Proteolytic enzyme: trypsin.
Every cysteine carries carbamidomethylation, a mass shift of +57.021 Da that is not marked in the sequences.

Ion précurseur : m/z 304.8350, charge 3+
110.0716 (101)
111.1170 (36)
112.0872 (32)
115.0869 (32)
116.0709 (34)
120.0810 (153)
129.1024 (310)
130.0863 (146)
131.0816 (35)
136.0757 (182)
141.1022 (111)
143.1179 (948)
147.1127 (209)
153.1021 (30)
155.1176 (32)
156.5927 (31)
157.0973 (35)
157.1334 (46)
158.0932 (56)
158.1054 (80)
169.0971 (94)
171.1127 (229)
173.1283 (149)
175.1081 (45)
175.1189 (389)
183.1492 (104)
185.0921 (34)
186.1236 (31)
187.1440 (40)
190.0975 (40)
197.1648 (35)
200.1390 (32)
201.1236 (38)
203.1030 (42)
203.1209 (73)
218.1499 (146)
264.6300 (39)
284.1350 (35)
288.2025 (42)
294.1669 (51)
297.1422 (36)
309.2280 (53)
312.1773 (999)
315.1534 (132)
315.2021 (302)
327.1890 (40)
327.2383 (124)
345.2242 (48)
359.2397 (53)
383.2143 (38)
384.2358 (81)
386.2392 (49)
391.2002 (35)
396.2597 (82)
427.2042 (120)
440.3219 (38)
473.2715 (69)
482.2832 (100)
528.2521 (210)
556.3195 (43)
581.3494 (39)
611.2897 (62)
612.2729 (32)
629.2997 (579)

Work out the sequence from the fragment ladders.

From precursor m/z 304.8350 and charge 3+, the neutral mass comes to 911.483 Da.

From the C-terminus, the y series, with water plus one proton (19.018) as its origin:
y1 175.1189: +156.1011 = R
y2 312.1773: +137.0584 = H
y3 427.2042: +115.0269 = D
y4 528.2521: +101.0479 = T
y5 629.2997: +101.0476 = T
What is left from the last y ion to MH+: 283.19 = a gap that this step does not resolve

What the steps support is [283.19 Da]TTDHR; they leave the rest open.

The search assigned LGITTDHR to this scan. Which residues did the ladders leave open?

LGI accounts for the 283.19 gap (calc. 283.190).
Whole peptide: calculated 911.482 Da, measured 911.483.

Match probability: 99%
Labelled peaks: y2 (312.1773), a2 (143.1179), y5 (629.2997), y1 (175.1189), b2 (171.1127), y4 (528.2521), y5^2 (315.1534), y3 (427.2042), immonium H (110.0716), y5-H2O (611.2897), y1-NH3 (158.0932), y2-H2O (294.1669), TT-CO internal (175.1081), TT internal (203.1030), y4^2 (264.6300), y7-H2O^2 (391.2002), TT-H2O internal (185.0921), y5-NH3 (612.2729), immonium R-NH3 (112.0872), y2^2 (156.5927), b2-H2O (153.1021)